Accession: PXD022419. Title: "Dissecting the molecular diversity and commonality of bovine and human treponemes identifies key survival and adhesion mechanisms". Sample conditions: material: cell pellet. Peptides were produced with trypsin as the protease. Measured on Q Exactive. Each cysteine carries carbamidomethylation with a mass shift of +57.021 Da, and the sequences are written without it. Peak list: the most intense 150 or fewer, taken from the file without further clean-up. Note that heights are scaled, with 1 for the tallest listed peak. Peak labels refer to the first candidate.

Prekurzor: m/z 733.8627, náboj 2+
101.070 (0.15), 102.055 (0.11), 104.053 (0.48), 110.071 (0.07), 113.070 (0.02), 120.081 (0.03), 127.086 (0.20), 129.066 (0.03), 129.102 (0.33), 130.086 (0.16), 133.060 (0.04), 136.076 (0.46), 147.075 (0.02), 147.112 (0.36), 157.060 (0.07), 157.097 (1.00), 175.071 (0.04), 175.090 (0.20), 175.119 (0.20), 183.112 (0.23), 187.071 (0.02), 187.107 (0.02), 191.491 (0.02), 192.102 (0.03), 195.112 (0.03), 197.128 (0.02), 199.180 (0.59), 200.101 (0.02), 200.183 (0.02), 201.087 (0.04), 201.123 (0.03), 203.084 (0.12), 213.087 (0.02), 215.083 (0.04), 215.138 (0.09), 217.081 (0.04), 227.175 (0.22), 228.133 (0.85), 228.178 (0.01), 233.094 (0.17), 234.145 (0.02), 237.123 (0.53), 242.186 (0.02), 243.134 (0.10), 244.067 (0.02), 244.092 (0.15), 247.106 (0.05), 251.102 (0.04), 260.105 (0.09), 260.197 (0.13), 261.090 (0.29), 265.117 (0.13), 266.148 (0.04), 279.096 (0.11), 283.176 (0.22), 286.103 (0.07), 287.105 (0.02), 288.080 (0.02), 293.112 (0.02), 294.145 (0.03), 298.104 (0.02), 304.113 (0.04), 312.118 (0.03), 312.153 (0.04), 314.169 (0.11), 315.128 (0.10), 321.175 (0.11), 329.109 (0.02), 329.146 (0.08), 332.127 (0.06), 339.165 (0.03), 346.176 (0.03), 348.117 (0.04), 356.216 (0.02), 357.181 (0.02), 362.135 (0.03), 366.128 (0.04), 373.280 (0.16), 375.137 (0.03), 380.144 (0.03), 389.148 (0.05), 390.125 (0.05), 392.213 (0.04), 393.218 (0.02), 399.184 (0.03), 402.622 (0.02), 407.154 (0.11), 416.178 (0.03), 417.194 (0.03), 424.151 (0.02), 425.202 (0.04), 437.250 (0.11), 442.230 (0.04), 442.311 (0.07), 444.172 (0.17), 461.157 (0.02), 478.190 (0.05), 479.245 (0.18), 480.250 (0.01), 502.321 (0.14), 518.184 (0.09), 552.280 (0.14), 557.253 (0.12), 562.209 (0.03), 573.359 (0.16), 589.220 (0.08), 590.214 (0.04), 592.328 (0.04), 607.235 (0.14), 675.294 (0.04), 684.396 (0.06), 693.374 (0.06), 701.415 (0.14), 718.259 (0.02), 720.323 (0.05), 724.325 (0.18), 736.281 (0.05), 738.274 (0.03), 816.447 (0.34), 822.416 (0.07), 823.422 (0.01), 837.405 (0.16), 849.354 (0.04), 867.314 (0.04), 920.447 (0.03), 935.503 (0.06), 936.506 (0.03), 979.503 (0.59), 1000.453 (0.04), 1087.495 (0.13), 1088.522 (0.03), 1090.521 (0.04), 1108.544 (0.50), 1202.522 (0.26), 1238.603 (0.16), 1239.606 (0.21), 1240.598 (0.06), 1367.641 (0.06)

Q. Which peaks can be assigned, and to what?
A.
101.070: imm(Q)
102.055: imm(E)
104.053: imm(M)
129.066: int GA
129.102: a(2)
130.086: y(1)-NH3
136.076: imm(Y)
147.112: y(1)
157.097: b(2)
175.090: int AM-CO
200.101: int QA
201.087: int AE
203.084: int AM
215.138: int EL-CO
228.133: b(3)
233.094: int ME-CO
242.186: y(2)-H2O
243.134: int EL
244.092: int DQ
251.102: int YD-CO
260.105: int GAM
260.197: y(2)
261.090: int ME
265.117: int EY-CO
279.096: int YD
293.112: int EY
314.169: int AEL
315.128: int DQA
329.146: int QAE
332.127: int AME
356.216: int ELI
373.280: y(3)
389.148: int GAME
407.154: int YDQ
424.151: int MEY
442.230: int QAEL
444.172: int DQAE
478.190: int YDQA
502.321: y(4)
573.359: y(5)
684.396: y(6)-NH3
701.415: y(6)
816.447: y(7)
979.503: y(8)
1108.544: y(9)
1239.606: y(10)
1240.598: y(10) iso1
1367.641: y(12)

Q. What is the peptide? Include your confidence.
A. VGAMEYDQAELIK
How sure: near certain
Could also be: none
Further peaks fit a co-eluting peptide: ILSSEIETLSASSK, 2+, precursor 732.89. Ions: b(2) 227.175, y(2) 234.145, y(3) 321.175, y(4) 392.213, y(5) 479.245, y(6) 592.328, y(7) 693.374, y(8) 822.416, y(9) 935.503, y(12) 1238.603